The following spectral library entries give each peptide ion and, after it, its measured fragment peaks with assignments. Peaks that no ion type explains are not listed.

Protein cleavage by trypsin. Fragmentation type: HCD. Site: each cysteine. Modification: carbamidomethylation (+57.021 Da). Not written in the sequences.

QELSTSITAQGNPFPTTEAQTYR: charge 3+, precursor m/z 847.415
(175.119, 4) (y1+)
(199.108, 3) (int PT)
(200.103, 4) (int AQ)
(201.124, 3) (int LS)
(215.140, 3) (int IT)
(217.134, 16) (int PF-CO)
(240.099, 5) (b2-H2O+)
(245.129, 4) (int PF)
(258.110, 8) (b2+)
(300.130, 3) (int QGN)
(353.184, 3) (b3-H2O+)
(354.168, 5) (b3-NH3+)
(371.192, 7) (b3+)
(429.200, 3) (int PTTE)
(440.217, 5) (b4-H2O+)
(441.196, 3) (b4-NH3+)
(500.235, 3) (int PTTEA)
(533.762, 12) (y9++)
(559.277, 3) (b5+)
(628.298, 8) (b6-H2O+)
(638.328, 9) (y5+)
(646.305, 3) (b6+)
(741.373, 6) (b7-H2O+)
(767.370, 5) (y6+)
(842.433, 5) (b8-H2O+)
(868.416, 12) (y7+)
(969.455, 9) (y8+)
(1049.495, 5) (y9-NH3+)
(1066.517, 100) (y9+)
(1213.585, 9) (y10+)
(1230.588, 5) (b12+)
(1310.638, 32) (y11+)
(1481.707, 6) (y13+)
Confidence: 99%